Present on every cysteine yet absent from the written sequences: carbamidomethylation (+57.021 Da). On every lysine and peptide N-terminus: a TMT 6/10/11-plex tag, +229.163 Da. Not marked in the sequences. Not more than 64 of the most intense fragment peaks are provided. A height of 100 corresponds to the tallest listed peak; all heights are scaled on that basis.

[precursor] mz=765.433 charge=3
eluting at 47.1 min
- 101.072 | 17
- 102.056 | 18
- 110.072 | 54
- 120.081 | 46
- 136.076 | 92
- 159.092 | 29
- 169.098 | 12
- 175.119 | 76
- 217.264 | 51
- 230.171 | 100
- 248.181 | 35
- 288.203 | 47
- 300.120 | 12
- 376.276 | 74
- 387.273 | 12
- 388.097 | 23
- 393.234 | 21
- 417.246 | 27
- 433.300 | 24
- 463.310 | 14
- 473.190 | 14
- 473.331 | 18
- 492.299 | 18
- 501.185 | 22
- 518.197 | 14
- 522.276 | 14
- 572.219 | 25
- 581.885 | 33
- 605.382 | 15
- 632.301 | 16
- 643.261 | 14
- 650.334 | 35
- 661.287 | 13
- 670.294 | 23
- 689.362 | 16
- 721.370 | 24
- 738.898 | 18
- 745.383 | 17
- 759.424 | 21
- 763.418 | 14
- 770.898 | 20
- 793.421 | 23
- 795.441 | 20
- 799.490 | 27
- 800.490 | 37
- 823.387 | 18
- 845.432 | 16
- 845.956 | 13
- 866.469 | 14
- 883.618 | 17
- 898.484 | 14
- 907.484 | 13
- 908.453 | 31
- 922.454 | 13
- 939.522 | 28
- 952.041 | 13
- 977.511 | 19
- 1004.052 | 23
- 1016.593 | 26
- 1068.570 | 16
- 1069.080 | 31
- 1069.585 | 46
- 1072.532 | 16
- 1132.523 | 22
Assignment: YVLISKPTEWSDELR
How sure: confident, 99%
Also possible: -
Molecular formula: C100[13C]8H170N22[15N]2O30 | Theoretical neutral mass: 2293.2724 Da | Share of listed intensity explained: 34% | Precursor neutral mass: 2293.277 Da
Fragment matches: 230.171 (whole tag), 136.076 (imm(Y)), 175.119 (y1), 288.203 (y2), 581.885 (b6(2+)), 159.092 (imm(W)), 939.522 (b12(2+)), 417.246 (y3), 1004.052 (b13(2+)), 1132.523 (y9), 393.234 (b1), 759.424 (parent-H2O(3+)), 102.056 (imm(E)), 492.299 (b2), 605.382 (b3)
Probable second peptide in the scan: EYQLNDSAAYYLNDLDR/3 at m/z 764.71, with 522.276 (b2), 632.301 (y5), 650.334 (b3), 745.383 (y6), 763.418 (b4), 908.453 (y7)

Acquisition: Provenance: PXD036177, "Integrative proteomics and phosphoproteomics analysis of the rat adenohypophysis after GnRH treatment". Origin (species): Rattus norvegicus. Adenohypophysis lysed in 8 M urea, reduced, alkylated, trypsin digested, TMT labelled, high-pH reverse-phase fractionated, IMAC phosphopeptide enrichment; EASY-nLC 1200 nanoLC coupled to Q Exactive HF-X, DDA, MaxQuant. Recorded for this sample: material: adenohypophysis; multiplexed conditions: negative control and GnRH (gonadorelin) treated. The sample was digested using trypsin. These are HCD spectra.